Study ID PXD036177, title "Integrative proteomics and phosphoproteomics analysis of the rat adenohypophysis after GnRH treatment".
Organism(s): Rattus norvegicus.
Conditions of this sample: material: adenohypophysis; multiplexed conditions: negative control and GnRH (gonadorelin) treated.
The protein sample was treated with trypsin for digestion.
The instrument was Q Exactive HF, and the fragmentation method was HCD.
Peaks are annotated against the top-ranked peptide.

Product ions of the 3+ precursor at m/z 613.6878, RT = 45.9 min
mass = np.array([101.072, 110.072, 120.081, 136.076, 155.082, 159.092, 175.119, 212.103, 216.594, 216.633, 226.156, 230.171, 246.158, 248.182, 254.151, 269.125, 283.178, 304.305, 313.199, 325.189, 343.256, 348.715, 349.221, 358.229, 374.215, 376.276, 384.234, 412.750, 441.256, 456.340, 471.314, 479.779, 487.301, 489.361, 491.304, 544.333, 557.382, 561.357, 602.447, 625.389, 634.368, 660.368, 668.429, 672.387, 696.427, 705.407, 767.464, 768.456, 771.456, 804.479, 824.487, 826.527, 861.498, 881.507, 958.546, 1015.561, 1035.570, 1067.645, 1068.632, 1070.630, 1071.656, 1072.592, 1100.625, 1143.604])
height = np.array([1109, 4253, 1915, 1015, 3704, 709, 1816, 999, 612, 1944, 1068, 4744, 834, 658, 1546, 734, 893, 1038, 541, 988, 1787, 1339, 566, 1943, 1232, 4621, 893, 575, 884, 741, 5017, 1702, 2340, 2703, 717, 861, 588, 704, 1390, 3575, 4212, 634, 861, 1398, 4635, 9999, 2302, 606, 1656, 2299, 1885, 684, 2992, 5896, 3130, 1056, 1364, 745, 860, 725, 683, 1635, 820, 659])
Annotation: 101.072 [Imm-Q], 120.081 [Imm-F], 155.082 [internal PG], 175.119 [y1], 212.103 [internal GGP], 230.171 [cleaved tag], 246.158 [y2], 254.151 [internal PGV], 269.125 [internal GGPG], 325.189 [internal PGVA], 358.229 [b1], 374.215 [y3], 471.314 [b2], 479.779 [y9++], 487.301 [y4], 625.389 [b4], 634.368 [y5], 668.429 [a5], 696.427 [b5], 705.407 [y6], 767.464 [b6], 804.479 [y7], 824.487 [b7], 861.498 [y8], 881.507 [b8], 958.546 [y9], 1015.561 [y10], 1035.570 [b10], 1072.592 [y11]
Matches:
1. [TMT6plex]-QLPGAAGGPGVAFLQAR [secure, 99%]
Chemical formula: C80[13C]4H136N23[15N]O22
Monoisotopic mass: 1838.0366 Da
Precursor mass error: +2.7 ppm
Explained intensity: 65%
Backbone bonds with an ion: 15 of 16
Precursor neutral mass: 1838.042 Da
Order not shown by the fragments: P3-G4